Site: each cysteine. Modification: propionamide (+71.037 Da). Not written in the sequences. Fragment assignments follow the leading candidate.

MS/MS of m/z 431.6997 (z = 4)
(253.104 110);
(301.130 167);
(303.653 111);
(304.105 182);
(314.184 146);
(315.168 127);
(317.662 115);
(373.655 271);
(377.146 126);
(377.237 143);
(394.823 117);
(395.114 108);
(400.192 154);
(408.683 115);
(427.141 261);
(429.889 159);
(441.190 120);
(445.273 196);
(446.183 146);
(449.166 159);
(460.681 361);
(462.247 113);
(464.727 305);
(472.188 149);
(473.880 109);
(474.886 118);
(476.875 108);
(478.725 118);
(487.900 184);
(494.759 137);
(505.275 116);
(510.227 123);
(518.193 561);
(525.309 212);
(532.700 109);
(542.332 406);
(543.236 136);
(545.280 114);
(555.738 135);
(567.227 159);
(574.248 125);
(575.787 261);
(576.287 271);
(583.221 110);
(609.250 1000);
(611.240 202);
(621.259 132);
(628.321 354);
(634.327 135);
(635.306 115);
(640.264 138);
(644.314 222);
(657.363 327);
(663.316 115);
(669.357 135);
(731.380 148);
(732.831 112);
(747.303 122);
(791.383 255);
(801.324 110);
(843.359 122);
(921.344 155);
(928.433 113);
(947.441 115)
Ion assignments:
m/z 445.273: y4
m/z 542.332: y5 +P
m/z 657.363: y6 +D
m/z 575.787: y9^2 +YCR
m/z 644.314: y10^2 +H
m/z 429.889: y10^3
m/z 487.900: y11^3 +C
m/z 394.823: b8^3
m/z 640.264: b9^2 +P
m/z 314.184: y3-H2O
m/z 315.168: y3-NH3
m/z 525.309: y5-NH3
m/z 635.306: y10-H2O^2
m/z 583.221: b8-NH3^2
m/z 427.141: internal DCH
m/z 446.183: internal CRD
m/z 543.236: internal CRDP
m/z 609.250: internal YCRD
m/z 576.287: y9^2 isotope
Interpretation: FDCHYCRDPLQGK (0.98)
Error: +5.2 ppm
Matched intensity: 39%
Bonds covered: 6 of 12
Protein match: Four and a half LIM domains protein 1 (FHL1, Q13642)
Species: Homo sapiens
Precursor neutral mass: 1722.770 Da
Order not fixed by the main ion series: F1-D2, Y5-R7, L10-K13

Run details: This one is from Homo sapiens. Conditions of this sample: material: cerebral cortex; clinical group: Alzheimer disease; extract: sarkosyl-insoluble fraction. Digestion: trypsin. Measurements were performed with timsTOF Pro as the instrument.